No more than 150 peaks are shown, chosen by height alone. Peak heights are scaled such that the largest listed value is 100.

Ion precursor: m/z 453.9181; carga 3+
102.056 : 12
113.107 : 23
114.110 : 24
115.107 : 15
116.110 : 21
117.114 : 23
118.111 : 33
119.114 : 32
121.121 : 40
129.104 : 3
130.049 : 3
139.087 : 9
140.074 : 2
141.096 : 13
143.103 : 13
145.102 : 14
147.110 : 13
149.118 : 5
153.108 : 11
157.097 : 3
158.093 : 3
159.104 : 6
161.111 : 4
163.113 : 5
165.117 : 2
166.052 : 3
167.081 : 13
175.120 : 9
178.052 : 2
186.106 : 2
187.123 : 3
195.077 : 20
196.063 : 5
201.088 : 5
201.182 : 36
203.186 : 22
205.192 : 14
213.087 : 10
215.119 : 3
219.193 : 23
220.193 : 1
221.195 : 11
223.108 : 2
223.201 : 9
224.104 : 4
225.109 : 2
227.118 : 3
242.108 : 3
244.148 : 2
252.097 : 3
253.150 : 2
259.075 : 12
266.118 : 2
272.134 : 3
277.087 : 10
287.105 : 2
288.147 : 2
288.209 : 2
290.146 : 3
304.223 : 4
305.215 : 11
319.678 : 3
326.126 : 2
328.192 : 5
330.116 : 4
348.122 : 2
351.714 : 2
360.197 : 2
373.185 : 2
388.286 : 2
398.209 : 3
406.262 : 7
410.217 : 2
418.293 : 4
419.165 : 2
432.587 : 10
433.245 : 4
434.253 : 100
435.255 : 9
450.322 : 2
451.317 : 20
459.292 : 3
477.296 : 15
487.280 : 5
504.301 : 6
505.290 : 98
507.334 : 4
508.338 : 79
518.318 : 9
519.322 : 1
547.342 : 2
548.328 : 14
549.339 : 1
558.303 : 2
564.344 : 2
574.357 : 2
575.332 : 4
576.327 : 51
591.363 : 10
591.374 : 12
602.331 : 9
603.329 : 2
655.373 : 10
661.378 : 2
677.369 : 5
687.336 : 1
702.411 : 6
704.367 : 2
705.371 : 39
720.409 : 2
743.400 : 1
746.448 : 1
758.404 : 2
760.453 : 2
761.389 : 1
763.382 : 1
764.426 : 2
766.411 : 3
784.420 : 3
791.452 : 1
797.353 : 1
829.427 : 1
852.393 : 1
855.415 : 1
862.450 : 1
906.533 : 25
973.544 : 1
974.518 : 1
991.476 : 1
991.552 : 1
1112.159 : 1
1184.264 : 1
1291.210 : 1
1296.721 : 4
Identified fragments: 102.06 is imm E, 113.11 is reporter, 114.11 is reporter, 115.11 is reporter, 116.11 is reporter, 117.11 is reporter, 118.11 is reporter, 119.11 is reporter, 121.12 is reporter, 201.09 is int(AE), 259.08 is int(EM[Oxidation]-H2O), 277.09 is int(EM[Oxidation]), 319.68 is y3-NH3 2+, 328.19 is y3 2+, 348.12 is int(AEM[Oxidation]), 406.26 is a1, 432.59 is p-CH4SO 3+, 434.25 is b1, 435.26 is b1 isotope, 451.32 is y1, 477.30 is a2, 487.28 is b2-H2O, 505.29 is b2, 508.34 is y2, 548.33 is a3, 576.33 is b3, 591.37 is y3-CH4SO, 655.37 is y3, 705.37 is b4, 766.41 is y4-H2O, 784.42 is y4, 791.45 is y5-CH4SO
Peptide call: [iTRAQ8plex]-EAAEM[Oxidation]GK[iTRAQ8plex] (prob. 0.99)
Modifications: an iTRAQ 8-plex tag on the N-terminus, oxidation on M5 and an iTRAQ 8-plex tag on K7
Chemical formula: C43[13C]14H98N14[15N]2O19S
Share of listed intensity explained: 60%
Bond coverage: 6 of 6
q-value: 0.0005
Observed mass: 1358.732 Da
Residues whose order the peaks leave open: none

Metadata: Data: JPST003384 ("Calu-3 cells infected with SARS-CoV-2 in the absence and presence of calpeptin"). The sample originates from Homo sapiens. Sample details: strain: Calu-3; material: cells. Protease used: trypsin. Source instrument: TripleTOF 5600.